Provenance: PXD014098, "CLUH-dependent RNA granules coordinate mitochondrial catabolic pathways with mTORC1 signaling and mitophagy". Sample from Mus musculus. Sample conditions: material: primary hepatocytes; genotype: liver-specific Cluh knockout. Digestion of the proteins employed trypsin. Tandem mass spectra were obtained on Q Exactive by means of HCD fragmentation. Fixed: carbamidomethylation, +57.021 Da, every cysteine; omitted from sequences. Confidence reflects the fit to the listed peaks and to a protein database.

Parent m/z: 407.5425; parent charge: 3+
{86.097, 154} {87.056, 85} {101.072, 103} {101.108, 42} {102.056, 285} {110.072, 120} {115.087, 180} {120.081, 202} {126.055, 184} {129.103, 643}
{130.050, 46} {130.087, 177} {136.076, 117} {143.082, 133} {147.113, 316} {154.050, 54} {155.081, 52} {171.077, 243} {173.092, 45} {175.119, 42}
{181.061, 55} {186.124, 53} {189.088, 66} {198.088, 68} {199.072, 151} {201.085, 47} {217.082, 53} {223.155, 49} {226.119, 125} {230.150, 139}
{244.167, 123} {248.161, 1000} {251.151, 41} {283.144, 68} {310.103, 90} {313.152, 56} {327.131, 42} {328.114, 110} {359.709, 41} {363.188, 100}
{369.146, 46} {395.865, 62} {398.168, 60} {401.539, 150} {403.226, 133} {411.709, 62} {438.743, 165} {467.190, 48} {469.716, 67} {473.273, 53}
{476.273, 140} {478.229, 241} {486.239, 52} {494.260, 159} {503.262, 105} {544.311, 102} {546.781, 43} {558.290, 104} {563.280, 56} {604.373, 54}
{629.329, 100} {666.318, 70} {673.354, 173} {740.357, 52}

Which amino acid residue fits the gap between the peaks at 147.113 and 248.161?
Peak-to-peak difference 101.048; matches threonine (T), residue mass 101.048.

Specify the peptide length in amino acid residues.
It has 11 residues.

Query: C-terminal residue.
The residue is lysine (K).

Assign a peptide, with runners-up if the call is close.
- QSEASNKLDTK [very strong]

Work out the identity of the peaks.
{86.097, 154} [imm(L/I)] {87.056, 85} [imm(N)] {101.072, 103} [a1] {101.108, 42} [imm(K)] {102.056, 285} [imm(E)] {110.072, 120} [?] {115.087, 180} [?] {120.081, 202} [?] {126.055, 184} [?] {129.103, 643} [y1-H2O]
{130.050, 46} [?] {130.087, 177} [y1-NH3] {136.076, 117} [?] {143.082, 133} [?] {147.113, 316} [y1] {154.050, 54} [?] {155.081, 52} [?] {171.077, 243} [?] {173.092, 45} [y3-H2O^2+] {175.119, 42} [?]
{181.061, 55} [?] {186.124, 53} [?] {189.088, 66} [int. SE-CO] {198.088, 68} [b2-H2O] {199.072, 151} [b2-NH3] {201.085, 47} [?] {217.082, 53} [int. SE] {223.155, 49} [?] {226.119, 125} [?] {230.150, 139} [y2-H2O]
{244.167, 123} [?] {248.161, 1000} [y2] {251.151, 41} [?] {283.144, 68} [?] {310.103, 90} [?] {313.152, 56} [?] {327.131, 42} [b3-H2O] {328.114, 110} [b3-NH3] {359.709, 41} [y6^2+] {363.188, 100} [y3]
{369.146, 46} [?] {395.865, 62} [?] {398.168, 60} [b4-H2O] {401.539, 150} [p-H2O^3+] {403.226, 133} [y7^2+] {411.709, 62} [?] {438.743, 165} [y8^2+] {467.190, 48} [?] {469.716, 67} [?] {473.273, 53} [?]
{476.273, 140} [y4] {478.229, 241} [b9-H2O^2+] {486.239, 52} [?] {494.260, 159} [y9-H2O^2+] {503.262, 105} [y9^2+] {544.311, 102} [?] {546.781, 43} [y10^2+] {558.290, 104} [?] {563.280, 56} [?] {604.373, 54} [y5]
{629.329, 100} [?] {666.318, 70} [?] {673.354, 173} [?] {740.357, 52} [?]